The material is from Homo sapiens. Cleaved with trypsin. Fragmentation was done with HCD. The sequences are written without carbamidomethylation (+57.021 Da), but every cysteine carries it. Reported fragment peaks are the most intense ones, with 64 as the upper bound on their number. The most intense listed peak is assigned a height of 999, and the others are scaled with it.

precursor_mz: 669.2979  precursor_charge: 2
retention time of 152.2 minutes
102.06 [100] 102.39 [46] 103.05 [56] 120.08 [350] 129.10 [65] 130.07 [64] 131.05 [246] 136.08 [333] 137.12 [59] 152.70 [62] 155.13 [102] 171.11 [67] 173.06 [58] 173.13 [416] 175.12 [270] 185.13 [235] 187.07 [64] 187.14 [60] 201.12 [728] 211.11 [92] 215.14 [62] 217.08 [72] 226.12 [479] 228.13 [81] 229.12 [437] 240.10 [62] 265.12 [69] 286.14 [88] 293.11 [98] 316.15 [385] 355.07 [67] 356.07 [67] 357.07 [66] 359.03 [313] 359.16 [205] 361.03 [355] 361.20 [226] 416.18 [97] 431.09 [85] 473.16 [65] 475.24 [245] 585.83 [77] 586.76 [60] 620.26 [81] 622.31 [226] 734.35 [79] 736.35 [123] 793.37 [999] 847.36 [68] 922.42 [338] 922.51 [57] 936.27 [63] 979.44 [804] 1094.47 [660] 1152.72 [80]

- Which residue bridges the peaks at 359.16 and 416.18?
  Difference 57.02, in line with glycine (G) (residue mass 57.02).

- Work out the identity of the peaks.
  175.12 y1 +R; 361.20 y2 +W; 475.24 y3 +N; 622.31 y4 +F; 736.35 y5 +N; 793.37 y6 +G; 922.42 y7 +E; 979.44 y8 +G; 1094.47 y9 +D; 131.05 b1 +[Carbamyl]-S; 359.16 b3 +LD; 416.18 b4 +G; 226.12 b2-H2O; 103.05 a1; 173.06 internal DG; 187.07 internal GE; 201.12 internal LD-CO; 229.12 internal LD; 286.14 internal LDG; 102.06 Imm-E; 120.08 Imm-F

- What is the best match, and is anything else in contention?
  [Carbamyl]-SLDGEGNFNWR
ID confidence: secure, 99%

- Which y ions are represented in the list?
  y1, y2, y3, y4, y5, y6, y7, y8 and y9.